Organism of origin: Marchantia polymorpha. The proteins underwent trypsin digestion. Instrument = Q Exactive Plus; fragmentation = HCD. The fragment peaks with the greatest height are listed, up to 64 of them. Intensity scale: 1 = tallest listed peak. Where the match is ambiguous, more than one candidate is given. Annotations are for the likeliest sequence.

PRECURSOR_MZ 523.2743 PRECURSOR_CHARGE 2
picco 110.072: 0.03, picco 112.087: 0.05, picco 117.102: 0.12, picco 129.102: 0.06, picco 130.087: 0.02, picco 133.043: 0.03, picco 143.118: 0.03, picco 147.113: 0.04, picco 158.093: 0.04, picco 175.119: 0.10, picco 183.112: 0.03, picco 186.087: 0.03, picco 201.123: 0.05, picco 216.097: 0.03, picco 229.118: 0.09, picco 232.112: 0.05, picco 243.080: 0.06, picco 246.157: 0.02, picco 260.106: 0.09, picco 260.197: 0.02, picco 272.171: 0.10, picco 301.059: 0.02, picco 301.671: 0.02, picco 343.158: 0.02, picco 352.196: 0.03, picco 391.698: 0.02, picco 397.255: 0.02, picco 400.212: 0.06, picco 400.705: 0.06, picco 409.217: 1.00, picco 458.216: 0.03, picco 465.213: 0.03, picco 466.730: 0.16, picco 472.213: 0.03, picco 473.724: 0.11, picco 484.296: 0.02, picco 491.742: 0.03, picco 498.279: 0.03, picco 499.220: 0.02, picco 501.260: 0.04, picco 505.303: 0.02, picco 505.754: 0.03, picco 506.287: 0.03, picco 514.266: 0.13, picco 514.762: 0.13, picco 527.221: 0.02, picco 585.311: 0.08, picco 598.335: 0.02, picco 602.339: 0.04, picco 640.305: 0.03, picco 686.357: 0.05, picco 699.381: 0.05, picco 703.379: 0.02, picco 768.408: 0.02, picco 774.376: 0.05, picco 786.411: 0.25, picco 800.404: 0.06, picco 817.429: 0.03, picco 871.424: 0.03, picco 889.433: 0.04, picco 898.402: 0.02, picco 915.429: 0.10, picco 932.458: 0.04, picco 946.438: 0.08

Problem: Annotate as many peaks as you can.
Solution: 175.119: y_1, 272.171: y_2, 602.339: y_5, 301.671: y_5²⁺, 703.379: y_6, 352.196: y_6²⁺, 817.429: y_7, 409.217: y_7²⁺, 932.458: y_8, 466.730: y_8²⁺, 229.118: b_2, 343.158: b_3, 774.376: b_7, 871.424: b_8, 158.093: y_1-NH3, 498.279: y_4-NH3, 585.311: y_5-NH3, 686.357: y_6-NH3, 800.404: y_7-NH3, 400.212: y_7-H2O²⁺, 400.705: y_7-NH3²⁺, 915.429: y_8-NH3, 458.216: y_8-NH3²⁺, 201.123: a_2, 514.266: parent-H2O²⁺, 514.762: parent-NH3²⁺, 216.097: NT internal, 112.087: Imm-R-NH3

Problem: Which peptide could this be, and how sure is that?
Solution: IDNTSSRPR - very strong

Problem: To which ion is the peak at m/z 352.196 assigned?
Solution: Ion: y_6²⁺. m/z: 352.196. Corresponds to the last 6 residues (TSSRPR), charge 2+.

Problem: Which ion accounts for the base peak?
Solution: That peak, m/z 409.217, is y_7²⁺: the last 7 residues (NTSSRPR), charge 2+.